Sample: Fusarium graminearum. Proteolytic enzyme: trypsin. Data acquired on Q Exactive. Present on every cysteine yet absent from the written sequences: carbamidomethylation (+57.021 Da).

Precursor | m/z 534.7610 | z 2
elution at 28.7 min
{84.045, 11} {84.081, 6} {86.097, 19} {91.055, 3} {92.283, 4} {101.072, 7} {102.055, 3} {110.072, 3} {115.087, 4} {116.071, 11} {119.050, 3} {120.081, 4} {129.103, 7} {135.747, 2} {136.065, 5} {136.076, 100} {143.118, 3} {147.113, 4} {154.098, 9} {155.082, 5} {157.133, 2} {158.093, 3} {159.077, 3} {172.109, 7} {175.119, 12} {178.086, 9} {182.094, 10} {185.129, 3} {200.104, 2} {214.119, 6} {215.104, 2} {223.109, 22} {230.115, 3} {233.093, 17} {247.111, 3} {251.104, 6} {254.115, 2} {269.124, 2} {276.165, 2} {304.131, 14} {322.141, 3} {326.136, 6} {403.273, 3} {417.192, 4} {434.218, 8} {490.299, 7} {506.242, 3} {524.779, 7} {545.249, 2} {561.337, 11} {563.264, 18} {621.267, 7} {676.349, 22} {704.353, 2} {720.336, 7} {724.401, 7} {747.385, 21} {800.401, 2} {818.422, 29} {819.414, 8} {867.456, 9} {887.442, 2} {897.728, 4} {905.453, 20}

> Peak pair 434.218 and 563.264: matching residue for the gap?
The spacing comes out at 129.046. That corresponds to glutamate (E), residue mass 129.043.

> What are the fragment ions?
175.119 = y1 +R; 434.218 = y3 +QM; 563.264 = y4 +E; 676.349 = y5 +L; 747.385 = y6 +A; 818.422 = y7 +A; 905.453 = y8 +S; 251.104 = b2 +YS; 322.141 = b3 +A; 158.093 = y1-17; 417.192 = y3-17; 545.249 = y4-18; 887.442 = y8-18; 233.093 = b2-18; 304.131 = b3-18; 223.109 = a2; 157.133 = int(AL-28); 159.077 = int(SA); 185.129 = int(AL); 230.115 = int(SAA); 84.045 = imm. E-18; 86.097 = imm. L/I; 101.072 = imm. Q; 102.055 = imm. E; 136.076 = imm. Y

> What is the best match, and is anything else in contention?
YSAALEQMR
Conf.: near certain, 99%

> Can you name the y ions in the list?
y1, y3, y4, y5, y6, y7 and y8.